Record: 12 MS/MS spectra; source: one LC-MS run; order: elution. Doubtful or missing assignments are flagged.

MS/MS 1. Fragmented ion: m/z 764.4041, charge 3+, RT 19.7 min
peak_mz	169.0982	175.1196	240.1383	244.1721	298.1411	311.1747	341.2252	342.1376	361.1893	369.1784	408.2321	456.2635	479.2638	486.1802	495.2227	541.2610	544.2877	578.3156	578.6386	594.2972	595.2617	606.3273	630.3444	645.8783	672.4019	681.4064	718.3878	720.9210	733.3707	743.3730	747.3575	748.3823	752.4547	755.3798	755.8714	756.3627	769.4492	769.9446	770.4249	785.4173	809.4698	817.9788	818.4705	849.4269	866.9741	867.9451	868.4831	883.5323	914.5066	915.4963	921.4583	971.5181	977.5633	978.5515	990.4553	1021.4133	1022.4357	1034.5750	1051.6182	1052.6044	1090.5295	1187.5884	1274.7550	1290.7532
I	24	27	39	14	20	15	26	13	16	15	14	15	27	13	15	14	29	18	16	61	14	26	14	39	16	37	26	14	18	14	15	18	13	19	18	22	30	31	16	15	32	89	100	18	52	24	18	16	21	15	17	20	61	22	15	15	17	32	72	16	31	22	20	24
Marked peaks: 175.1196 is y1 +R | 456.2635 is y4 +PPS | 681.4064 is y6 +PK | 1274.7550 is y12 | 866.9741 is y16^2 | 672.4019 is y13-98^2 | 720.9210 is y14-98^2 | 769.4492 is y15-98^2 | 817.9788 is y16-98^2 | 868.4831 is y17-98^2 | 298.1411 is b3-18 | 369.1784 is b4-18 | 541.2610 is b6-18 | 769.9446 is y15-98^2 isotope
Best hit: ESVAATPPPS[+79.9663]PSLPAKPKPPSR 80%

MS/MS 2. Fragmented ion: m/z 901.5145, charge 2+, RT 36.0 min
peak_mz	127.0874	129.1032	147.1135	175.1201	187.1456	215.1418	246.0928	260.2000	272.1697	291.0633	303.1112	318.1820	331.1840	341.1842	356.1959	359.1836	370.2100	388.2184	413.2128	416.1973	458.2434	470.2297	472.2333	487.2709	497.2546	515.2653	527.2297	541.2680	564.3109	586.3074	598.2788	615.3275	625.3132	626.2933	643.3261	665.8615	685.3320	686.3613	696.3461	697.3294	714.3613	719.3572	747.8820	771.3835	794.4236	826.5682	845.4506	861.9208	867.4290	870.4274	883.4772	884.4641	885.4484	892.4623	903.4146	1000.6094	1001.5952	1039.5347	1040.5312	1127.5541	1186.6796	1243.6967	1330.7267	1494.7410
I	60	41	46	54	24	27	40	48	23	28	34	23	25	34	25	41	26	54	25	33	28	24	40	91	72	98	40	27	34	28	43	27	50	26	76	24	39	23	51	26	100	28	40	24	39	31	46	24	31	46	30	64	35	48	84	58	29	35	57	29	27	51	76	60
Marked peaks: 147.1135 is y1 +K | 260.2000 is y2 +L | 1000.6094 is y9 | 1186.6796 is y10 +W | 1243.6967 is y11 +G | 1330.7267 is y12 +S | 665.8615 is y12^2 | 215.1418 is b2 +LT | 129.1032 is y1-18 | 341.1842 is b4-18 | 187.1456 is a2
Best hit: LTGSLSGWSSPK[+14.0157]DVILK 30% or LTGSLSGWSSPKD[+14.0157]VILK 10%
Positional isomers that this scan does not fully resolve.

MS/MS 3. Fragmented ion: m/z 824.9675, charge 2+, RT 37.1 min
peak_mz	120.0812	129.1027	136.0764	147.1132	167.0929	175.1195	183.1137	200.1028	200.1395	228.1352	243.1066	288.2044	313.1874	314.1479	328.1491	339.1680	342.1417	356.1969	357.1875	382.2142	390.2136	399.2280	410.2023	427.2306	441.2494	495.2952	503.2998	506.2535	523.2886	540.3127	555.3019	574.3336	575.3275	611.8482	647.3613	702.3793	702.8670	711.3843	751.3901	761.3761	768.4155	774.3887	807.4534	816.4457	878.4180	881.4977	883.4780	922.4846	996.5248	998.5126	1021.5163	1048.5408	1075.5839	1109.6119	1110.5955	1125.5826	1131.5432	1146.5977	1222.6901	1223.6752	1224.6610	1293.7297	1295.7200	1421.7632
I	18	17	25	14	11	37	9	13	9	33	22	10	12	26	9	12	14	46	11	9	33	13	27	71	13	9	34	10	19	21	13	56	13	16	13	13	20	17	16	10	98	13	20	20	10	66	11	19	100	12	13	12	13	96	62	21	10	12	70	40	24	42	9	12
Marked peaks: 175.1195 is y1 +R | 390.2136 is y4 +GSA | 503.2998 is y5 +L | 574.3336 is y6 +A | 441.2494 is y8^2 +LH[+57.0215] | 996.5248 is y9 +D | 1109.6119 is y10 +L | 555.3019 is y10^2 | 1222.6901 is y11 +L | 611.8482 is y11^2 | 1293.7297 is y12 +A | 647.3613 is y12^2 | 1421.7632 is y13 +Q | 711.3843 is y13^2 | 228.1352 is b2 +LN | 356.1969 is b3 +Q | 427.2306 is b4 +A | 540.3127 is b5 +L | 768.4155 is b7 +LD | 881.4977 is b8 +L | 1075.5839 is b9 +H[+57.0215] | 702.3793 is b13^2 | 339.1680 is b3-17 | 410.2023 is b4-17 | 523.2886 is b5-17 | 751.3901 is b7-17 | 200.1395 is a2 | 816.4457 is precursor-17^2 | 200.1028 is internal QA | 243.1066 is internal NQ | 313.1874 is internal QAL | 314.1479 is internal NQA
Best hit: LNQALLDLH[+57.0215]ALGSAR 75%

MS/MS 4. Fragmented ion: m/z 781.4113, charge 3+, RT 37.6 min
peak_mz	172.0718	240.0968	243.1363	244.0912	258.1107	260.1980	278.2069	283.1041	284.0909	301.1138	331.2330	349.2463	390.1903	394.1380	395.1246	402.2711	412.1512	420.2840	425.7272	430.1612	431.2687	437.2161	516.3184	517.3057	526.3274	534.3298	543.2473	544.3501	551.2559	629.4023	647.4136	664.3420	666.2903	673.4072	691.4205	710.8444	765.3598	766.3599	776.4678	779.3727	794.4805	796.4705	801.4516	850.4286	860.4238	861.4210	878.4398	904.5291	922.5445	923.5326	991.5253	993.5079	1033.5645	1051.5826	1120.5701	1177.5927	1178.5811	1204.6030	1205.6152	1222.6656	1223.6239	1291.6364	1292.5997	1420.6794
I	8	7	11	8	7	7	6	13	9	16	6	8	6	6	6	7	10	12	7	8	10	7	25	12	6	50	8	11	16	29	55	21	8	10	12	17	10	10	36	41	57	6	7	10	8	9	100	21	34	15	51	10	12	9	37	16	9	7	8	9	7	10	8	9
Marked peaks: -
Best hit: none found

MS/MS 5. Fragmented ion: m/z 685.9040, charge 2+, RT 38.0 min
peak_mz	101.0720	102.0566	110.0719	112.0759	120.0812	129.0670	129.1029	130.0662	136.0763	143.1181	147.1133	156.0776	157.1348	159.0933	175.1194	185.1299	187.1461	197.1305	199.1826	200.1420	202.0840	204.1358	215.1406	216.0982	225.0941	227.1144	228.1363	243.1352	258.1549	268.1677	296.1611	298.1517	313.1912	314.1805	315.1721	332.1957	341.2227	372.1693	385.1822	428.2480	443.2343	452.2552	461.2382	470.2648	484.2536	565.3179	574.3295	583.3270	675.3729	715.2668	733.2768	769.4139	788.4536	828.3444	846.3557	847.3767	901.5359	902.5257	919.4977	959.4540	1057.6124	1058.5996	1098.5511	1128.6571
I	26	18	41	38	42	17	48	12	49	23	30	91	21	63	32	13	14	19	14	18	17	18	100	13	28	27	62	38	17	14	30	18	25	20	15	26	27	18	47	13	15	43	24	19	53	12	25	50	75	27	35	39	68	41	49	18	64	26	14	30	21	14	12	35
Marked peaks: 147.1133 is y1 +K | 204.1358 is y2 +G | 332.1957 is y3 +Q | 461.2382 is y4 +E | 574.3295 is y5 +L | 675.3729 is y6 +T | 788.4536 is y7 +I | 901.5359 is y8 +L | 1057.6124 is y9 +K[+27.9949] | 1128.6571 is y10 +A | 243.1352 is b2 +EI | 470.2648 is b4 +AK[+27.9949] | 129.1029 is y1-18 | 315.1721 is y3-17 | 443.2343 is y4-18 | 296.1611 is b3-18 | 452.2552 is b4-18 | 102.0566 is a1 | 215.1406 is a2 | 341.2227 is internal IAK[+27.9949] | 101.0720 is immonium Q
Best hit: EIAK[+27.9949]LITLEQGK 90%
Molecular formula: C61H107N15O20 | Protein's organism: Homo sapiens

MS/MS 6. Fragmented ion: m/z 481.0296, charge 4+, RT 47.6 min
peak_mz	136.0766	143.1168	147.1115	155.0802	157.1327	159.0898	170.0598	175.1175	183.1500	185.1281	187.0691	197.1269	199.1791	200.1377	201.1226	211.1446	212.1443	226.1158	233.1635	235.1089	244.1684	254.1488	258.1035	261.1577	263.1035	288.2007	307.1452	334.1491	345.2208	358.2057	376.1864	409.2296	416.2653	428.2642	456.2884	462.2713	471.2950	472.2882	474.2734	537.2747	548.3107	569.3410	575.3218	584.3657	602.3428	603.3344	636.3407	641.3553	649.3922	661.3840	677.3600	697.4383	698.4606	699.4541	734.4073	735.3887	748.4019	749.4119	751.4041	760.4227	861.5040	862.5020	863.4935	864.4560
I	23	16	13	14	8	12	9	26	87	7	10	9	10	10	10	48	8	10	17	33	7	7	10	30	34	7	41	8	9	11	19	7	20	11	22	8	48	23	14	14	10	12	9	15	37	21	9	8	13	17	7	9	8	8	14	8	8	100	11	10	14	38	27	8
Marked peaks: -
Best hit: unassigned

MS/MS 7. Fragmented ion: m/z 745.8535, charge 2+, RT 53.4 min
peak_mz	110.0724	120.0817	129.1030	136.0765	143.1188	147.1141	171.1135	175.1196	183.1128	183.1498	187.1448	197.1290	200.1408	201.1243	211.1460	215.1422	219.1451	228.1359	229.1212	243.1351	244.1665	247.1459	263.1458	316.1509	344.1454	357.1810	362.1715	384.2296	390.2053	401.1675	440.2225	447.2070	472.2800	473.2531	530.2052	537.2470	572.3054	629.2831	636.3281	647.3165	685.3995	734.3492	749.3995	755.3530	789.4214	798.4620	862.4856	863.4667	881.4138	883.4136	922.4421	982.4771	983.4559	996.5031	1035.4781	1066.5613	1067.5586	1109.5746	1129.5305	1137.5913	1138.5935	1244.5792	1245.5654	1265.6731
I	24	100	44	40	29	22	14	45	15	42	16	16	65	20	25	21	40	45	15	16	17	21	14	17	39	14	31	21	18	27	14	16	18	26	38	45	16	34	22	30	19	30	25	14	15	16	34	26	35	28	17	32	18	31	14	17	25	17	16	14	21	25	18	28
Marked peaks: 147.1141 is y1 +K | 647.3165 is y5 | 734.3492 is y6 +S | 881.4138 is y7 +F | 1129.5305 is y9 +FT | 247.1459 is b2 +VF | 362.1715 is b3 +D | 129.1030 is y1-18 | 120.0817 is immonium F
Best hit: VFDFTFSPEE[+14.0157]MK 35% or VFDFTFSPE[+14.0157]EMK 35%
Positional isomers that this scan does not fully resolve.

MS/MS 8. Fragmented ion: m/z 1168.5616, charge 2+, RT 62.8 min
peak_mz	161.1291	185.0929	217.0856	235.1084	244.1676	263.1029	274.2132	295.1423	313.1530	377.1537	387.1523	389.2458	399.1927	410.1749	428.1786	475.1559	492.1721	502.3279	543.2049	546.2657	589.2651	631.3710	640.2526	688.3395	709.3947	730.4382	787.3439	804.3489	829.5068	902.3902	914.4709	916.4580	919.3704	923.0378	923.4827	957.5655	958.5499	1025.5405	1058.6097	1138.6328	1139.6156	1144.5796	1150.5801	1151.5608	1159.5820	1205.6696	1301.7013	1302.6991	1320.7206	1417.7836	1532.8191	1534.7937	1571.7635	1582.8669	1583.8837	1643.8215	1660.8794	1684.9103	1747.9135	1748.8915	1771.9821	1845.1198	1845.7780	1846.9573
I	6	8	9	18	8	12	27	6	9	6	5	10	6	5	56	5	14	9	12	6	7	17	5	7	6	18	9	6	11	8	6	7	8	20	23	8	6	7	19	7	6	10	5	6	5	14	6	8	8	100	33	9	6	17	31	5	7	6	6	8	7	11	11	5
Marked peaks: -
Best hit: no confident match

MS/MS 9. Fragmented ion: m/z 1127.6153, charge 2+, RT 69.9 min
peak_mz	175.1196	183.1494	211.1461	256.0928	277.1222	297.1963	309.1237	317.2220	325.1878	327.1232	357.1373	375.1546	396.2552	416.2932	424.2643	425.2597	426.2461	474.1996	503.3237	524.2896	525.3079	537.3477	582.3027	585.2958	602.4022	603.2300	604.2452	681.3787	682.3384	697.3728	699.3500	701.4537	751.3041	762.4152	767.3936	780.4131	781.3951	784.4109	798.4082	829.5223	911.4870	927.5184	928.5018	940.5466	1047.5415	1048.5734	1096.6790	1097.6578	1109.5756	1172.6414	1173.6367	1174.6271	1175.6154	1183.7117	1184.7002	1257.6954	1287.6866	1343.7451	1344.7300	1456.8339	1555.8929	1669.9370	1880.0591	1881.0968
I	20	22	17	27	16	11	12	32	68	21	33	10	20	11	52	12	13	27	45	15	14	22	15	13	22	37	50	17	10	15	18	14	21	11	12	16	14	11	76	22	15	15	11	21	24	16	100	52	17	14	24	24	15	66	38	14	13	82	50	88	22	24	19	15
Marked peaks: 317.2220 is y3 +GIK | 416.2932 is y4 +V | 503.3237 is y5 +S | 602.4022 is y6 +V | 701.4537 is y7 +V | 829.5223 is y8 +Q | 1096.6790 is y11 +PGI | 1183.7117 is y12 +S | 1343.7451 is y13 +C[+57.0215] | 1456.8339 is y14 +L | 1555.8929 is y15 +V | 1669.9370 is y16 +N | 1880.0591 is y18 +PL | 940.5466 is y18^2 | 375.1546 is b3 +[+57.0215]-DTT | 585.2958 is b5 +PL | 699.3500 is b6 +N | 798.4082 is b7 +V | 911.4870 is b8 +L | 256.0928 is b2-18 | 357.1373 is b3-18 | 781.3951 is b7-17 | 183.1494 is internal PL-28 | 211.1461 is internal PL | 325.1878 is internal PLN | 537.3477 is internal PLNVL | 697.3728 is internal PLNVLC[+57.0215]
Best hit: [+57.0215]-DTTPLNVLC[+57.0215]SPGIQVVSVGIK 40% or D[+57.0215]TTPLNVLC[+57.0215]SPGIQVVSVGIK 20%
Positional isomers that this scan does not fully resolve.

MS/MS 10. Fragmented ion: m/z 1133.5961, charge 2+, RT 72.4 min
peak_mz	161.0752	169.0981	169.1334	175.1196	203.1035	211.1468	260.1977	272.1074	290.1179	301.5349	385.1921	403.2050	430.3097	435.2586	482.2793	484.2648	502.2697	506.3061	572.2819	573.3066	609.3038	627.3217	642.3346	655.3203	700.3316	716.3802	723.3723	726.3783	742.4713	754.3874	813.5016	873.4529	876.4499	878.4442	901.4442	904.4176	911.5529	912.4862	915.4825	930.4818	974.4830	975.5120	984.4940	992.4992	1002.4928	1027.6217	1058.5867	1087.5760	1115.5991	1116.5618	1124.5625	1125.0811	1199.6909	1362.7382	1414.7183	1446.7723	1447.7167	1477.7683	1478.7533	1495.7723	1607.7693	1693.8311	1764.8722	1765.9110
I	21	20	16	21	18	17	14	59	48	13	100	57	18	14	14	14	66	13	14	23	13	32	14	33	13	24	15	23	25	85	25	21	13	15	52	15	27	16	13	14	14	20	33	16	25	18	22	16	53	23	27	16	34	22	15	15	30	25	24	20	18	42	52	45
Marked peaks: 260.1977 is y2 +LK | 430.3097 is y4 +GL | 742.4713 is y7 +AIQ | 1199.6909 is y12 | 1362.7382 is y13 +Y | 1477.7683 is y14 +D | 1693.8311 is y16 +SE | 1764.8722 is y17 +A | 290.1179 is b2 +[+57.0215]-MT | 403.2050 is b3 +L | 502.2697 is b4 +V | 573.3066 is b5 +A | 904.4176 is b8 +SED | 272.1074 is b2-18 | 385.1921 is b3-18 | 484.2648 is b4-18 | 642.3346 is b6-18 | 161.0752 is a1 | 1124.5625 is precursor-18^2 | 1125.0811 is precursor-17^2
Best hit: [+57.0215]-MTLVASEDYGDTLAAIQGLLK 75%

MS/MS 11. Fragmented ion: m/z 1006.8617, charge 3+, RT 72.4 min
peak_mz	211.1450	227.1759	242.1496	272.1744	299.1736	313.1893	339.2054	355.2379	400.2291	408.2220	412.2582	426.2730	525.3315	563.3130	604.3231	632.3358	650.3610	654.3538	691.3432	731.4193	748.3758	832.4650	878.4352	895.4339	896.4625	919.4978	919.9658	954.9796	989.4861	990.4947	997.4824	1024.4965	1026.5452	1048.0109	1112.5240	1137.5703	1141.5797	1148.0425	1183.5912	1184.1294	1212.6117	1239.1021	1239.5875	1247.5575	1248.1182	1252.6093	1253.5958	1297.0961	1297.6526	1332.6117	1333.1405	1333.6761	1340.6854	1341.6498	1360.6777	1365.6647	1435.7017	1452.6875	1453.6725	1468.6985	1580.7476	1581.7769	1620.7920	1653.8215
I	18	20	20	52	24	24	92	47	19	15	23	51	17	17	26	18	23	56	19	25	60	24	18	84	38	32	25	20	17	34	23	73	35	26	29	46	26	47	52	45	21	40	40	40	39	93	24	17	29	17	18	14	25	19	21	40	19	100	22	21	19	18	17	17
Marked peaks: 731.4193 is y6 | 832.4650 is y7 +T | 1026.5452 is y8 +H[+57.0215] | 1141.5797 is y9 +D | 1212.6117 is y10 +A | 1340.6854 is y11 +Q | 954.9796 is y17^2 | 990.4947 is y18^2 +A | 1048.0109 is y19^2 +D | 1112.5240 is y20^2 +E | 1148.0425 is y21^2 +A | 1183.5912 is y22^2 +A | 227.1759 is b2 +IL | 355.2379 is b3 +Q | 426.2730 is b4 +A | 525.3315 is b5 +V | 408.2220 is y7-17^2 | 1239.1021 is y23-17^2 | 299.1736 is internal QAV | 313.1893 is internal LQA | 412.2582 is internal LQAV
Best hit: ILQAVQAAEDAAGQALQQADH[+57.0215]TWATVVR 90%
Molecular formula: C130H208N40O43 | Protein's organism: Homo sapiens

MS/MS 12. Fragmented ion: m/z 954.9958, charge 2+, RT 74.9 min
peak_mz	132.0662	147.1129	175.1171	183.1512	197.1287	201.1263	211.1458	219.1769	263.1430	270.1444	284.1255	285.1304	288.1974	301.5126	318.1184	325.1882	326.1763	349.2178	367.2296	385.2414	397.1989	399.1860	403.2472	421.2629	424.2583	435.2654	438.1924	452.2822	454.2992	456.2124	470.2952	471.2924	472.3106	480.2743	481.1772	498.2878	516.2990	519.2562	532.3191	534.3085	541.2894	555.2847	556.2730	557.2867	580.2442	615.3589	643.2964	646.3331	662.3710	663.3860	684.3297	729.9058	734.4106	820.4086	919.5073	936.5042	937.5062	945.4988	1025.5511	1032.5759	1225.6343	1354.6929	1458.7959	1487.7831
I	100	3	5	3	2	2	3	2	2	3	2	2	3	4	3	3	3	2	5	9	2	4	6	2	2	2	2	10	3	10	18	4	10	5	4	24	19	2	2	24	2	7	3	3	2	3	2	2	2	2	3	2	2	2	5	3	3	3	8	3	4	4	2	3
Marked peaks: 175.1171 is y1 +R | 288.1974 is y2 +L | 435.2654 is y3 +F | 663.3860 is y5 +DI | 734.4106 is y6 +A | 1025.5511 is y9 +AGY | 1225.6343 is y11 +SL | 1354.6929 is y12 +E | 820.4086 is y15^2 +EGV | 270.1444 is b2 +[+27.9949]-IQ | 399.1860 is b3 +E | 456.2124 is b4 +G | 555.2847 is b5 +V | 684.3297 is b6 +E | 936.5042 is y8-18 | 438.1924 is b4-18
Best hit: [+27.9949]-IQEGVESLAGYADIFLR 90%
Molecular formula: C86H133N21O28 | Protein's organism: Homo sapiens

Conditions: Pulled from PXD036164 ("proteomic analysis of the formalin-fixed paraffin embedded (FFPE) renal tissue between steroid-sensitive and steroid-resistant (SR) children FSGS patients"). The specimen is from Homo sapiens. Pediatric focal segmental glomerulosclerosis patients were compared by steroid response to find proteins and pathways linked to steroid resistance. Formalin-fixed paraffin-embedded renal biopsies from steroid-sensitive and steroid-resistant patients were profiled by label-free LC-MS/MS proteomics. Recorded for this sample: material: kidney biopsy, formalin-fixed paraffin-embedded; clinical group: focal segmental glomerulosclerosis (children). Digest: trypsin. Spectra were recorded on Q Exactive HF using HCD fragmentation.